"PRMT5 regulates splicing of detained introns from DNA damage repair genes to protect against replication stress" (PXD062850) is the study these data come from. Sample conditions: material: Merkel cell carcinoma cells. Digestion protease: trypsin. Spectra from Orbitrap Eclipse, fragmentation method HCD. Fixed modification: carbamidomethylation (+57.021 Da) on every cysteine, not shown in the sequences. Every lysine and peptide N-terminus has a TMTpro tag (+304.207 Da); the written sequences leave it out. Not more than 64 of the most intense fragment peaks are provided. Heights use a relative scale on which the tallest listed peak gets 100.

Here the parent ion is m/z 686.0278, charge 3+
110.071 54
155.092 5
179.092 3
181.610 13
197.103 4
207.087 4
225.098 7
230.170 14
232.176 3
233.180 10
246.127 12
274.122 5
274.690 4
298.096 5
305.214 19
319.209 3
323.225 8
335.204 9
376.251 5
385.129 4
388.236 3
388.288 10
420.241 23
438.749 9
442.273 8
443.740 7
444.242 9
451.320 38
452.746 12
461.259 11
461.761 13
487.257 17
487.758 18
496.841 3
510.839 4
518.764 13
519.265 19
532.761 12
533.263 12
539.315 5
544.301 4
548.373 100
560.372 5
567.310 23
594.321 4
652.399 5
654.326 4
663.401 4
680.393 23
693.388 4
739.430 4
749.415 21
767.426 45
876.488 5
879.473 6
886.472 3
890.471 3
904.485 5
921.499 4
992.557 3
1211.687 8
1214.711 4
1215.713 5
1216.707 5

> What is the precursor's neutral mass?
2055.062 Da, which is the difference m/z − 1.00728 multiplied by 3.

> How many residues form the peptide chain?
Peptide length = 12 residues.

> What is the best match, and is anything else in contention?
1. DFLSHCLESDPK, 99%

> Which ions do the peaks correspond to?
- 548.373: y2
- 110.071: immonium H
- 767.426: b4
- 451.320: y1
- 420.241: b1
- 680.393: b3
- 567.310: b2
- 749.415: b4-H2O
- 305.214: whole tag
- 246.127: int CL-CO
- 533.263: b6++ 13C
- 452.746: b5++
- 532.761: b6++
- 225.098: int SH
- 443.740: b5-H2O++
- 879.473: y5
- 274.122: int CL
- 298.096: int HC
- 652.399: a3
- 904.485: b5
- 539.315: a2
- 876.488: a5
- 739.430: a4
- 197.103: int SH-CO
- 663.401: y3
- 274.690: y2++
- 385.129: int SHC
- 207.087: int SH-H2O
- 992.557: y6
- 886.472: b5-H2O

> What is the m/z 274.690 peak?
m/z 274.690 is labelled y2++, which refers to the last 2 residues (PK), charge 2+.

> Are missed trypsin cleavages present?
The peptide contains none.

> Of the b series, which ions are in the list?
b1, b2, b3, b4, b5 and b6.

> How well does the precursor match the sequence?
The deviation from the calculated m/z of 686.0270 is +1.1 ppm.